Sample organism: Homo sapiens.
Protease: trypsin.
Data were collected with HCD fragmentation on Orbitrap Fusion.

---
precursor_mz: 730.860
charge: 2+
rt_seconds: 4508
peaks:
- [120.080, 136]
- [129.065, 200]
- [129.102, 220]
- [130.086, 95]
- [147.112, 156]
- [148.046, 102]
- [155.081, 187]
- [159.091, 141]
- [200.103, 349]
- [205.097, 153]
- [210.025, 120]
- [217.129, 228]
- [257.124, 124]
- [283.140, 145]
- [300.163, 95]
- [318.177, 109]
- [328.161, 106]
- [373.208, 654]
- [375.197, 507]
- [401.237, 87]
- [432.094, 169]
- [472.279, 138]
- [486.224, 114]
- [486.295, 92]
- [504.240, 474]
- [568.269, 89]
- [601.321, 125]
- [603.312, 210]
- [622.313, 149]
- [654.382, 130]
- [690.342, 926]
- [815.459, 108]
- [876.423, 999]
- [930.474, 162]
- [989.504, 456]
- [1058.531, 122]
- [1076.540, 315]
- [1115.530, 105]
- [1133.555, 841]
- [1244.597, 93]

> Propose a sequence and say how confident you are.
AGAQGSLWSVEGGNK
Estimated confidence: 99%
Runners-up: none found

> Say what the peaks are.
129.065 (b2), 129.102 (y1-H2O), 130.086 (y1-NH3), 147.112 (y1), 159.091 (imm. W), 200.103 (b3), 257.124 (internal-GAQ), 318.177 (y3), 328.161 (b4), 375.197 (y4), 486.224 (y5-H2O), 504.240 (y5), 568.269 (b7-NH3), 603.312 (y6), 622.313 (y12-H2O++), 690.342 (y7), 876.423 (y8), 989.504 (y9), 1058.531 (y10-H2O), 1076.540 (y10), 1133.555 (y11), 1244.597 (y12-NH3)